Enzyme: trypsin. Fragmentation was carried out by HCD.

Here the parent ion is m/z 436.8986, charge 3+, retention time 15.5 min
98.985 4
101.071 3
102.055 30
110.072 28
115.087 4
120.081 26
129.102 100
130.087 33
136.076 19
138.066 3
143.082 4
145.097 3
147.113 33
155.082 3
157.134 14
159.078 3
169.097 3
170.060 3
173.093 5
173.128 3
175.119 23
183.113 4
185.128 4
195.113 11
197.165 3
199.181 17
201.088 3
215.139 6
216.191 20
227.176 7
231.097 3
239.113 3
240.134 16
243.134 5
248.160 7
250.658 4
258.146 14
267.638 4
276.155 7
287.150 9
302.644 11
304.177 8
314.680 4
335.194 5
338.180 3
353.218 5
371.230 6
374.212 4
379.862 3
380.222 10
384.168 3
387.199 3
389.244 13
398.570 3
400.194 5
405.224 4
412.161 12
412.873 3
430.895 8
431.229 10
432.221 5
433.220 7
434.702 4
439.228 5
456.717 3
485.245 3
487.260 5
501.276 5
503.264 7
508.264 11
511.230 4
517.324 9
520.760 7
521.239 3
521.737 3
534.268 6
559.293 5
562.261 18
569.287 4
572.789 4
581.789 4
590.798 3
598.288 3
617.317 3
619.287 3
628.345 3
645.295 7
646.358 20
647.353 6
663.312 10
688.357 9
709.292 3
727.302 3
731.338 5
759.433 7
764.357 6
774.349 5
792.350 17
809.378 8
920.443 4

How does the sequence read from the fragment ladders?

A neutral mass of 1307.674 Da follows from the precursor at m/z 436.8986 with charge 3+.

The y ladder begins at 19.018 (water plus a proton) and is read from the C-terminus:
y1 147.113: +128.095 = K
y2 276.155: +129.042 = E
y3 389.244: +113.089 = L/I
Spacing between the final y ion and MH+: 919.44 = residues not identified by this step

Stepping through the b ions from the N-terminus, beginning from a proton (1.007):
b2 304.177: +303.170 = a gap (could be F + R, in either order)
b3 433.220: +129.043 = E
b4 562.261: +129.041 = E
b5 663.312: +101.051 = T
b6 792.350: +129.038 = E
b7 920.443: +128.093 = K
From the last b ion to the whole peptide (MH+ - H2O): 370.23 = residues not identified by this step

From these steps alone: {303.170}EETEKLEK. Any L could be I.

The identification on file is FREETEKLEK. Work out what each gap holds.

- FR: calculated 303.170, observed 303.170
The peptide's calculated mass is 1307.672 Da.

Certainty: 99%
Labelled peaks: 102.055 = E immonium | 120.081 = F immonium | 129.102 = y1-H2O | 130.087 = y1-NH3 | 147.113 = y1 | 250.658 = y4-NH3(2+) | 258.146 = y2-H2O | 276.155 = y2 | 287.150 = b2-NH3 | 304.177 = b2 | 371.230 = y3-H2O | 374.212 = y6(2+) | 389.244 = y3 | 405.224 = a3 | 430.895 = precursor-H2O(3+) | 431.229 = precursor-NH3(3+) | 433.220 = b3 | 503.264 = y8(2+) | 508.264 = b8-H2O(2+) | 534.268 = a4 | 562.261 = b4 | 572.789 = b9-H2O(2+) | 581.789 = b9(2+) | 645.295 = b5-H2O | 663.312 = b5 | 764.357 = a6 | 774.349 = b6-H2O | 792.350 = b6 | 920.443 = b7